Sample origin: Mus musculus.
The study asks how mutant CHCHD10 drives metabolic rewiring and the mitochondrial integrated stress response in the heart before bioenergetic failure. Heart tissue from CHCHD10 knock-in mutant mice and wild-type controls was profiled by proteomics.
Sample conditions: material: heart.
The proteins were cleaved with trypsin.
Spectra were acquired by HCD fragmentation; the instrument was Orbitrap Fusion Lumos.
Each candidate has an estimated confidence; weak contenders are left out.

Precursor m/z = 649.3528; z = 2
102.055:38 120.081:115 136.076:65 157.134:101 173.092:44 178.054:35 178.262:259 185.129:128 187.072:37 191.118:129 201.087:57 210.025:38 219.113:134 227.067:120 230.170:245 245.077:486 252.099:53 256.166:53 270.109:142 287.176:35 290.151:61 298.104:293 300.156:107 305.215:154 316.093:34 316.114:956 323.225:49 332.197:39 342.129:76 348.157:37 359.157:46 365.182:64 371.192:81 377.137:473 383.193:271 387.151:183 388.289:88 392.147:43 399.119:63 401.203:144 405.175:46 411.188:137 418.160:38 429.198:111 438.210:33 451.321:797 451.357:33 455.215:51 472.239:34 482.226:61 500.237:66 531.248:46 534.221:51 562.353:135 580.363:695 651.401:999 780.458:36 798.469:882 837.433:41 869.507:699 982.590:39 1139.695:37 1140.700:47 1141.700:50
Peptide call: EDAIAFAEK(+304.21)
Posterior probability: 99%
Formula: C52[13C]7H93N11[15N]2O19; Calculated mass: 1296.6886 Da; Mass error: +1.9 ppm; Cleavages seen: 7 of 8; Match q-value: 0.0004; Source protein: NADH dehydrogenase [ubiquinone] iron-sulfur protein 4, mitochondrial (Ndufs4, Q9CXZ1); Species: Mus musculus; Order not shown by the fragments: E1-D2
Marked peaks: 102.055: a1; 120.081: F immonium; 157.134: internal AI-CO; 173.092: internal AE-CO; 185.129: internal AI; 187.072: internal DA; 191.118: internal AF-CO; 201.087: internal AE; 219.113: internal AF; 227.067: b2-H2O; 245.077: b2; 256.166: internal AIA; 290.151: internal AFA; 298.104: b3-H2O; 300.156: internal DAI; 305.215: intact tag; 316.114: b3; 332.197: internal IAF; 348.157: internal FAE; 371.192: internal DAIA; 401.203: a4; 411.188: b4-H2O; 429.198: b4; 451.321: y1; 472.239: a5; 482.226: b5-H2O; 500.237: b5; 562.353: y2-H2O; 580.363: y2; 651.401: y3; 780.458: y4-H2O; 798.469: y4; 869.507: y5; 982.590: y6